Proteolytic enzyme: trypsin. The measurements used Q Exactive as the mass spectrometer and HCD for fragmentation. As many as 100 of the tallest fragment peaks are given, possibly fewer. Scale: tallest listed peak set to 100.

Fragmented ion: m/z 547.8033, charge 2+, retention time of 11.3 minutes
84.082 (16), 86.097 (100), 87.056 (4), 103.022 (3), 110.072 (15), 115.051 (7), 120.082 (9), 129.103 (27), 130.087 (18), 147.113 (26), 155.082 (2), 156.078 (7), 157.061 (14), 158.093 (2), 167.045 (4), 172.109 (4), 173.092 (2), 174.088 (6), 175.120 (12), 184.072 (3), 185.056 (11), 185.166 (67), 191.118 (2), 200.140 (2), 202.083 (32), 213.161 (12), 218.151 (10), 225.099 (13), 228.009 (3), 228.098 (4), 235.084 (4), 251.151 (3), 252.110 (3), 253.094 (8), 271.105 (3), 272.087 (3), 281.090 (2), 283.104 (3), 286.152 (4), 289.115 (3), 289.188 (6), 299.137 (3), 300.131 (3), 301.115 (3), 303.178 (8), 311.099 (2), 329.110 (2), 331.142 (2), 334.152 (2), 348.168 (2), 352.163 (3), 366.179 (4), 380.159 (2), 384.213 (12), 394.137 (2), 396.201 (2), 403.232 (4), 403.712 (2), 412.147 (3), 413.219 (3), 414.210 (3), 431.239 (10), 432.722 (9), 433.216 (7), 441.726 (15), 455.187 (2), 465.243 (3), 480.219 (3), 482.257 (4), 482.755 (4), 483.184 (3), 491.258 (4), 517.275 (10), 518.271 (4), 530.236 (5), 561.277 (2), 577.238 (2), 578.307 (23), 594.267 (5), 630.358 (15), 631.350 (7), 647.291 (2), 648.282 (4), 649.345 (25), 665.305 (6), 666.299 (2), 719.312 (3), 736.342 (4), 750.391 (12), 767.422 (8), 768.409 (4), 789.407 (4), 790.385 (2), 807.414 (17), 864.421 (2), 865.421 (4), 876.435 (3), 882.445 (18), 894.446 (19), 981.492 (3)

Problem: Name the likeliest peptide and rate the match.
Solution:
1. IVN(deam)HLNNAAK [99%]

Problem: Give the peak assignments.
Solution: y1 +K (147.113), y2 +A (218.151), y3 +A (289.188), y4 +N (403.232), y5 +N (517.275), y6 +L (630.358), y7 +H (767.422), y7²⁺ (384.213), y8 +N(deam) (882.445), y8²⁺ (441.726), y9²⁺ +V (491.258), b2 +IV (213.161), b4 +N(deam)H (465.243), b7²⁺ +LNN (403.712), y1-H2O (129.103), y1-NH3 (130.087), y2-H2O (200.140), y7-NH3 (750.391), y8-NH3 (865.421), y8-NH3²⁺ (433.216), a2 (185.166), N(deam)H-CO internal (225.099), HL internal (251.151), N(deam)H internal (253.094), NNA internal (300.131), VN(deam)H internal (352.163), N(deam)HL internal (366.179), LNNA internal (413.219), N(deam)HLN internal (480.219), immonium K-NH3 (84.082), immonium L/I (86.097), immonium N (87.056), immonium H (110.072)

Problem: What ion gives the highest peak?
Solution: At m/z 86.097: immonium L/I, corresponding to the immonium ion of leucine or isoleucine.

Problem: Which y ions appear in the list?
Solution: y1, y2, y3, y4, y5, y6, y7, y8 and y9.

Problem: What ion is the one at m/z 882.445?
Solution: For m/z 882.445, the assignment is y8: the last 8 residues (NHLNNAAK), charge 1+.